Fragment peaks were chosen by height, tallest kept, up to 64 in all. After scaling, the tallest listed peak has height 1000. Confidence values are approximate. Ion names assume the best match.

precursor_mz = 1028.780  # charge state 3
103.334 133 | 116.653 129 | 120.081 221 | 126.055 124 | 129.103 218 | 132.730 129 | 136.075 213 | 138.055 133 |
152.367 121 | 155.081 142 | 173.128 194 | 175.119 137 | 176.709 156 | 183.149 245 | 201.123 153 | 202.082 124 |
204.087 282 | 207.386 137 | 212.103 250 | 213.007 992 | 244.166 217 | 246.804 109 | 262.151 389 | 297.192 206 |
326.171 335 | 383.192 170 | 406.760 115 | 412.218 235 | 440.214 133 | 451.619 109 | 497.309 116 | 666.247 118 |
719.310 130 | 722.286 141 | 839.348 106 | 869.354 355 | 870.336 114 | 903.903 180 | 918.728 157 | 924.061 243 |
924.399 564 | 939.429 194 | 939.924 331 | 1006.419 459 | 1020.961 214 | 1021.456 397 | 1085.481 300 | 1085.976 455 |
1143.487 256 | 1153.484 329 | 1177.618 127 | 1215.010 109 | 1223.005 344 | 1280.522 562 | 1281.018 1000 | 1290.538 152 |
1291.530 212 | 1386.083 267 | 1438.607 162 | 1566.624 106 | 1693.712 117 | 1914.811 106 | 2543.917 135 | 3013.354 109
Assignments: immonium F at 120.08 | immonium Y at 136.08 | a2 at 173.13 | y1 at 175.12 | b2 at 201.12 | SGG internal at 202.08 | GGP internal at 212.10 | y2 at 262.15 | PLD internal at 326.17 | GPLD internal at 383.19 | b5 at 412.22 | y11^2 at 719.31 | y6 at 722.29 | y7 at 869.35 | y14^2 at 903.90 | y15^2 at 939.43 | y15^2 isotope at 939.92 | y8 at 1006.42 | y16^2 at 1020.96 | y16^2 isotope at 1021.46 | y17^2 at 1085.48 | y17^2 isotope at 1085.98 | y9 at 1153.48 | y19^2 at 1223.01 | y20^2 at 1280.52 | y20^2 isotope at 1281.02 | y10 at 1290.54 | y10 isotope at 1291.53 | y13 at 1693.71
Peptide: LSGGPLDC[Carbamidomethyl]DEYALQQFHFHFGC[Carbamidomethyl]ENSR
Conf.: 99%
Chemical formula: C134H190N38O43S2
Theoretical neutral mass: 3083.3290 Da
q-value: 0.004
Precursor neutral mass: 3083.318 Da
Order taken from the database: L1-S2, G3-P5, C8-D9, G21-N24

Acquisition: Species: Stylophora pistillata. Recorded for this sample: material: skeleton (cleaned skeletal powder); treatment: BS3 cross-linking; extract: EDTA-soluble skeletal organic matrix. The proteins had been digested by trypsin. Instrument = Q Exactive HF.